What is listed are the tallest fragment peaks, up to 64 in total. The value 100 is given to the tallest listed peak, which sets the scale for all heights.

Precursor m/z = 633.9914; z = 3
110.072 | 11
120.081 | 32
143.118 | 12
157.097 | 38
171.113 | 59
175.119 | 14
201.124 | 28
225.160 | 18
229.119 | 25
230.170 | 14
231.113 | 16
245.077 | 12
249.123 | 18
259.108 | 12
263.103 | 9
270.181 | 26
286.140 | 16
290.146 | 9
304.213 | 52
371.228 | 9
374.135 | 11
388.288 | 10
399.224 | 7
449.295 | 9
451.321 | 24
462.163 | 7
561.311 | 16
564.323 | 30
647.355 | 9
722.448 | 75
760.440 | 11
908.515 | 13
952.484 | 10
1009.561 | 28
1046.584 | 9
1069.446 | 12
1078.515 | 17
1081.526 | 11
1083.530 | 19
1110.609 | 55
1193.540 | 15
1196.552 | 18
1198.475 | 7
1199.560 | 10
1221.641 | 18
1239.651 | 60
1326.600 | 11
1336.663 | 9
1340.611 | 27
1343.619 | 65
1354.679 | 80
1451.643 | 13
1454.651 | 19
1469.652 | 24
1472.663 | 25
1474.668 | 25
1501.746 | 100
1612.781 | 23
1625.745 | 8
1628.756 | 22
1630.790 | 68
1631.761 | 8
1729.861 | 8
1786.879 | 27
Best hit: LGVEFDETTADDRK(+304.21) (confidence 99%)
PTMs: a TMTpro tag on K14
Elemental formula: C75[13C]7H131N19[15N]2O30
Bonds covered: 12 of 13
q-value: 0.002
Protein: Fatty acid-binding protein, heart (FABP3, P05413)
Organism: Homo sapiens
Observed mass: 1898.952 Da
Assignments:
1501.746  y(10)
1354.679  y(9)
722.448  y(3)
1630.790  y(11)
1239.651  y(8)
171.113  b(2)
1110.609  y(7)
304.213  y(2)++
157.097  int(GV)
120.081  imm. F
201.124  int(VE-CO)
1009.561  y(6)
1786.879  y(13)
270.181  b(3)
229.119  int(VE)
451.321  y(1)
1612.781  y(11)-H2O
1221.641  y(8)-H2O
286.140  int(GVE)
908.515  y(5)
245.077  int(DE)
143.118  a(2)
263.103  int(FD)
1336.663  y(9)-H2O
371.228  a(4)
1729.861  y(12)
399.224  b(4)

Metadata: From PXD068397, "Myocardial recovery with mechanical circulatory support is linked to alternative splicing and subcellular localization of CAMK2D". The biological source of the sample is Homo sapiens. Digestion: trypsin. Acquired on Q Exactive HF-X. Note that fragments of known charge are reported as if singly charged.